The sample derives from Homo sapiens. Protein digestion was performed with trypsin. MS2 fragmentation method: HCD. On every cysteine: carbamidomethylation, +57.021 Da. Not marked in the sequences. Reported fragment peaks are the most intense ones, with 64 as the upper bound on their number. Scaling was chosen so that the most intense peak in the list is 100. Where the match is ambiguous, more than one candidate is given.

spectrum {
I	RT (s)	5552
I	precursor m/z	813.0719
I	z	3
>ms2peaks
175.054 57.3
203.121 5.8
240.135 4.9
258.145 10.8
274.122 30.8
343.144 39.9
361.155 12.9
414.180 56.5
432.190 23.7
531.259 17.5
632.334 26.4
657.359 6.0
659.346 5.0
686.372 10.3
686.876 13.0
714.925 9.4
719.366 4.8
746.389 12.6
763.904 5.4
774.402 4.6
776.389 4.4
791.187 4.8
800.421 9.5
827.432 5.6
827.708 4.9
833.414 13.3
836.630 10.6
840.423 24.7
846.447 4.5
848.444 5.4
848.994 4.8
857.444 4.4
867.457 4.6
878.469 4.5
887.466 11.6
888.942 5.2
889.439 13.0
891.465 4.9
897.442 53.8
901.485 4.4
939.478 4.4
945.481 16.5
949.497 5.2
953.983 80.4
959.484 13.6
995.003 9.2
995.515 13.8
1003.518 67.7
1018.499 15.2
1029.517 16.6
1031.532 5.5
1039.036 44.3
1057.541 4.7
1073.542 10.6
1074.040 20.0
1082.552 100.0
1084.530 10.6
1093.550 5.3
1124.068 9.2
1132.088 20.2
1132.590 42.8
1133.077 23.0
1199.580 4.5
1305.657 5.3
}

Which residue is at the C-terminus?
Lysine, written K.

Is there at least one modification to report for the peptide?
Yes. Mods: carbamylation on the N-terminus.

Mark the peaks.
175.05 is b1; 258.15 is y2-NH3; 274.12 is b2; 343.14 is b3-H2O; 361.16 is b3; 414.18 is b4-H2O; 432.19 is b4; 531.26 is b5; 632.33 is y10^2; 746.39 is y12^2; 840.42 is y14^2; 897.44 is y15^2; 953.98 is y16^2; 995.00 is y17-NH3^2; 1003.52 is y17^2; 1031.53 is y8-NH3; 1039.04 is y18^2; 1073.54 is y19-H2O^2; 1074.04 is y19-NH3^2; 1082.55 is y19^2; 1132.09 is y20^2; 1132.59 is y20^2 M+1

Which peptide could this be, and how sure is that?
1. [Carbamyl]-MVSAVLNGMLDQSFRERANQK, probability 99%

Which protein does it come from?
DNA-dependent protein kinase catalytic subunit (PRKDC, P78527), residues 1592 to 1612.

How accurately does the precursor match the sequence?
From the calculated m/z, 813.0740, an error of -2.6 ppm follows.

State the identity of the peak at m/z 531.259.
Assignment for m/z 531.259: b5, i.e. the first 5 residues (MVSAV), charge 1+.

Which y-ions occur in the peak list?
y10, y12, y14, y15, y16, y17, y18, y19 and y20.